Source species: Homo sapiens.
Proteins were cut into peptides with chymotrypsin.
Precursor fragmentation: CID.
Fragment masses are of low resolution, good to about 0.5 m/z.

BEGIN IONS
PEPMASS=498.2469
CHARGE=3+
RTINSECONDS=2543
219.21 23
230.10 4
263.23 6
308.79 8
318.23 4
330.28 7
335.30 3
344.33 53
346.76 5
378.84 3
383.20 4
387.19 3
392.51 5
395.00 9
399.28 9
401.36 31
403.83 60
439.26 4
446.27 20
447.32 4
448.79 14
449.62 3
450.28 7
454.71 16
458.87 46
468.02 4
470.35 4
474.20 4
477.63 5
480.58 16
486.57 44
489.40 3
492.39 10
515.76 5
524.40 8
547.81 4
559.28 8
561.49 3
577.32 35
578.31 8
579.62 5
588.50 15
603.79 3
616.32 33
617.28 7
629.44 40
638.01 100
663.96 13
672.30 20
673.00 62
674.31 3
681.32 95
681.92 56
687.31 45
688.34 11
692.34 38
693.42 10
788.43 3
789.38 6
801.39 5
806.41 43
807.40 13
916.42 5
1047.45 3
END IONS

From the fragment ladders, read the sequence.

The neutral mass calculated from the precursor m/z 498.2469 and charge 3+ is 1491.719 Da.

Take water plus a proton (19.018) as the start and read the y series from the C-terminus:
y2 219.21: +200.19 = a gap, perhaps A + E, or L/I + S, or T + V
y3 318.23: +99.02 = V
y4 446.27: +128.04 = K/Q
y5 577.32: +131.05 = M
y6 692.34: +115.02 = D
y7 806.41: +114.07 = N
Intact peptide (MH+) less the final y ion: 686.32 = unidentified residues

b series, read from the N-terminus, starting from a proton (1.007):
b? 399.28: +398.27 = unidentified residues
b? 559.28: +160.00 = C(+57.02)
b? 616.32: +57.04 = G
b? 687.31: +70.99 = A
b? 801.39: +114.08 = N
b? 916.42: +115.03 = D
b? 1047.45: +131.03 = M

The steps fix [gap 398.27]C[+57.0215]GANDM(K/Q)V[gap 200.19], where a mass stands for residues that they leave open.

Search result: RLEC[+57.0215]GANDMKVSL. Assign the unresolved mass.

RLE weighs 398.228, for the gap of 398.27.
SL weighs 200.116, for the gap of 200.19.
Whole peptide: calculated 1491.717 Da, measured 1491.719.

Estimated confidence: 99%
Peak identities: 219.21: y2, 308.79: b5^2+, 318.23: y3, 344.33: b6^2+, 346.76: y6^2+, 399.28: b3, 401.36: b7^2+, 403.83: y7^2+, 439.26: y8^2+, 446.27: y4, 447.32: y4 13C, 454.71: b12^3+, 458.87: b8^2+, 492.39: precursor-18^3+, 524.40: b9^2+, 547.81: y10^2+, 559.28: b4, 577.32: y5, 578.31: y5 13C, 588.50: b10^2+, 616.32: b5, 617.28: b5 13C, 638.01: b11^2+, 672.30: b12-18^2+, 674.31: y6-18, 681.32: b12^2+, 687.31: b6, 688.34: b6 13C, 692.34: y6, 693.42: y6 13C, 788.43: y7-18, 789.38: y7-17, 801.39: b7, 806.41: y7, 807.40: y7 13C, 916.42: b8, 1047.45: b9